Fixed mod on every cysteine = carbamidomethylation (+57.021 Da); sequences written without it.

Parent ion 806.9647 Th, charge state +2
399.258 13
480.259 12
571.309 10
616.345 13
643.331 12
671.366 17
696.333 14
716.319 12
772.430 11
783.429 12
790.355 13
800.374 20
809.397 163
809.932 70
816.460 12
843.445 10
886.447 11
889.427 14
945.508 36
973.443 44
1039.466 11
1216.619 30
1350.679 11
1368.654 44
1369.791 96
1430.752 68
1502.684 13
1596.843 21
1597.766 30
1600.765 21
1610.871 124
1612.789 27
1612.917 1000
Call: DKPLKDVIIVDSGK[hydroxyisobutyryl] - 40%
Observed mass: 1611.915 Da
Assigned peaks:
mz,ion
1369.791,y12
1612.917,precursor

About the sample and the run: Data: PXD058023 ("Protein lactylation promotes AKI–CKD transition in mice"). This sample is of Mus musculus origin. Sample details: material: kidney. Digested with trypsin. Acquisition was done on timsTOF Pro. Charge deconvolution was applied to those fragments whose charge was readable.